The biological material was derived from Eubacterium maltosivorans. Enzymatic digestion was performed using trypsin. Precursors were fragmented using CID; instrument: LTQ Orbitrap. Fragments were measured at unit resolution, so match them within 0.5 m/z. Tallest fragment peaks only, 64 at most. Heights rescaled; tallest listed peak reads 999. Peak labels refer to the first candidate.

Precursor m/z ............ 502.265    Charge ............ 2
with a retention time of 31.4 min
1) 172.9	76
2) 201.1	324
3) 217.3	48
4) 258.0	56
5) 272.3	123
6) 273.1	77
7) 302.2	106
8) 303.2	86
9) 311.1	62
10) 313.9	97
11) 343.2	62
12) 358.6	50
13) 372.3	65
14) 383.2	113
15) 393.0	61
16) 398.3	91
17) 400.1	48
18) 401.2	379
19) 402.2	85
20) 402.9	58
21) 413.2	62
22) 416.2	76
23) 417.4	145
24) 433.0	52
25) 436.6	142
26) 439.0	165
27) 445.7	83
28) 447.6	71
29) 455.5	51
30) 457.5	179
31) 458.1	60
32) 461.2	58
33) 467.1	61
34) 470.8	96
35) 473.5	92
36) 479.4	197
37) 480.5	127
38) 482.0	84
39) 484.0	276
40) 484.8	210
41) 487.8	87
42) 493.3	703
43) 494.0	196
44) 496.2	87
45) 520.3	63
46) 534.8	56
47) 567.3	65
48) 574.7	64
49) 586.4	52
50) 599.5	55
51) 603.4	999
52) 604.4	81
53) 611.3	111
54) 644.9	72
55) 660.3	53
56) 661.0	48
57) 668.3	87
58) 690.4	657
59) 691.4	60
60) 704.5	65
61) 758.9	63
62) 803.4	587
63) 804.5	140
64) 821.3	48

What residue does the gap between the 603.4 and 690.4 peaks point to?
A difference of 87.0 is observed; it matches serine (S), residue mass 87.0.

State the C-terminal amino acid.
The residue is arginine (R).

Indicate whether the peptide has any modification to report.
The answer is no.

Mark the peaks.
- 272.3: y2 +PR
- 343.2: y3 +A
- 603.4: y5 +PY
- 302.2: y5++
- 690.4: y6 +S
- 803.4: y7 +L
- 201.1: b2 +AE
- 401.2: b4 +LS
- 586.4: y5-NH3
- 383.2: b4-H2O
- 493.3: prec-H2O++
- 402.2: b4 iso1
- 604.4: y5 iso1
- 691.4: y6 iso1
- 804.5: y7 iso1

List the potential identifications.
AELSPYAPR
Assignment confidence: 0.99

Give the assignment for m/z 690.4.
The m/z 690.4 peak is y6, meaning the last 6 residues (SPYAPR), charge 1+.

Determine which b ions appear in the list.
b2 and b4.

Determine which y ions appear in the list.
y2, y3, y5, y6 and y7.

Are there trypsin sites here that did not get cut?
Zero.